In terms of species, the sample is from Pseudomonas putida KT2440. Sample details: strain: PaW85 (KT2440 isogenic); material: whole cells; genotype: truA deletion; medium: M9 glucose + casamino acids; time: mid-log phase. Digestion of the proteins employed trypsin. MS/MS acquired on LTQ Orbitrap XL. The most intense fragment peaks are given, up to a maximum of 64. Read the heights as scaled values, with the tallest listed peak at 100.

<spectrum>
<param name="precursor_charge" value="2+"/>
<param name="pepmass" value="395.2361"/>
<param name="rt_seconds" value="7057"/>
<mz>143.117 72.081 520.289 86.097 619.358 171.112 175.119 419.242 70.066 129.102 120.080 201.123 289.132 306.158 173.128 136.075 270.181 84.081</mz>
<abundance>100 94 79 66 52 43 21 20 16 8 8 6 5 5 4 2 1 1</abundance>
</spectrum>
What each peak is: 72.081 -> immonium V, 86.097 -> immonium L/I, 143.117 -> a2, 171.112 -> b2, 173.128 -> internal-VT-CO, 175.119 -> y1, 201.123 -> internal-VT, 270.181 -> b3, 289.132 -> y2-NH3, 306.158 -> y2, 419.242 -> y3, 520.289 -> y4, 619.358 -> y5
Proposed peptide: GLVTLMR (prob. 0.99)
Precursor mass error: -0.2 ppm; Matched intensity: 93%; Bond coverage: 5 of 6; Taxon: Pseudomonas putida; Observed mass: 788.458 Da